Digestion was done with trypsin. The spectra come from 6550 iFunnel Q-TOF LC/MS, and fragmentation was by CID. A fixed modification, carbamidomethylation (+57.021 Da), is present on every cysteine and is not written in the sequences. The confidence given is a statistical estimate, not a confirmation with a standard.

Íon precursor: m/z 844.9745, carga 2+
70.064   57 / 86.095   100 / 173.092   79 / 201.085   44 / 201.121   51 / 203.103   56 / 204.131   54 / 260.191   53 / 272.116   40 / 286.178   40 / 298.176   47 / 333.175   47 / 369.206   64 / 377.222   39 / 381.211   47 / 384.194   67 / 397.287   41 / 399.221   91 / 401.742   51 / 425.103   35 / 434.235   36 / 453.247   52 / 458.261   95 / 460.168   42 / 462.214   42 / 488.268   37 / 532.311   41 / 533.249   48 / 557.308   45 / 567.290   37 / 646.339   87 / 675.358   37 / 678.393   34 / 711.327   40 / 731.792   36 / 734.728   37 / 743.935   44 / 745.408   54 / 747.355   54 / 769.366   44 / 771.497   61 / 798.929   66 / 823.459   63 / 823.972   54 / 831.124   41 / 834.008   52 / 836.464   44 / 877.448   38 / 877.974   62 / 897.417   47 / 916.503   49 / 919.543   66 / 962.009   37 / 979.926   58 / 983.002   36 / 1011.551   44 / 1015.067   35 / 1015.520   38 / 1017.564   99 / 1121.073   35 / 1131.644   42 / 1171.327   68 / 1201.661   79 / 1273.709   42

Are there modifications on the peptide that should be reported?
Yes: carbamylation on K9.

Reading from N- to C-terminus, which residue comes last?
It is lysine (K).

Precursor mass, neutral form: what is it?
It comes to 1687.934 Da, via (m/z − 1.00728) × 2.

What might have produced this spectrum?
TTLTAAITK(+43.01)VLAEEGK, 90%

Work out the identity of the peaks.
86.095: L/I immonium, 203.103: b2, 204.131: y2, 298.176: b3-H2O, 333.175: y3, 399.221: b4-H2O, 462.214: y4, 488.268: b5, 533.249: y5, 557.308: y10-NH3 2+, 646.339: y6, 678.393: y13-H2O 2+, 743.935: y14 2+, 745.408: y7, 836.464: precursor-NH3 2+, 916.503: y8, 1017.564: y9, 1201.661: y11

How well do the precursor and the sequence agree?
Expected m/z 844.9751; deviation -0.7 ppm.

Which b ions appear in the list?
b2 and b5.

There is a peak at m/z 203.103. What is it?
m/z 203.103, ion b2, the first 2 residues (TT), charge 1+.

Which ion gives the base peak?
The annotation at m/z 86.095 is L/I immonium, which stands for the immonium ion of leucine or isoleucine.